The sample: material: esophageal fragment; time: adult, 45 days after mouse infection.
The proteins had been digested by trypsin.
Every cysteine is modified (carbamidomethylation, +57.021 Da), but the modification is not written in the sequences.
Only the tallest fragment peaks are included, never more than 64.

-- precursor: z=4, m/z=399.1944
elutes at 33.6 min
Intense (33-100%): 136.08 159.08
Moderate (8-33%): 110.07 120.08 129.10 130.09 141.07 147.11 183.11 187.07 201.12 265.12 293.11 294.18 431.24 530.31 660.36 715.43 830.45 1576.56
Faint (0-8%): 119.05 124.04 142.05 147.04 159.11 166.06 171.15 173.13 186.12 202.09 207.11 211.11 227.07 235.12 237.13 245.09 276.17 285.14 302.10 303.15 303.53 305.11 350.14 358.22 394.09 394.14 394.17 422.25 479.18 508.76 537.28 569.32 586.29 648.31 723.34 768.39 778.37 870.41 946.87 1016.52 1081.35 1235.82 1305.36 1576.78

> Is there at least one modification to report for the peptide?
No.

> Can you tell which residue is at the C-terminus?
K = lysine.

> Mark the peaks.
- 147.11: y1 +K
- 294.18: y2 +F
- 431.24: y3 +H
- 530.31: y4 +V
- 715.43: y6 +GK
- 358.22: y6^2
- 830.45: y7 +D
- 1016.52: y9 +GE
- 508.76: y9^2
- 187.07: b2 +DA
- 350.14: b3 +Y
- 479.18: b4 +E
- 129.10: y1-H2O
- 130.09: y1-NH3
- 276.17: y2-H2O
- 159.08: a2
- 186.12: internal GK
- 237.13: internal VH
- 265.12: internal YE-CO
- 285.14: internal HF
- 293.11: internal YE
- 302.10: internal GED
- 422.25: internal GKVH
- 110.07: Imm-H
- 120.08: Imm-F
- 136.08: Imm-Y

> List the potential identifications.
- DAYEVGEDGKVHFK 0.98

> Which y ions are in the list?
y1, y2, y3, y4, y6, y7 and y9.

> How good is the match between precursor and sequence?
The calculated m/z equals 399.1940; accordingly, the error equals +0.9 ppm.

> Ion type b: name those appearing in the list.
b2, b3 and b4.

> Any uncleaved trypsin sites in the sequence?
The sequence shows 1: after K10.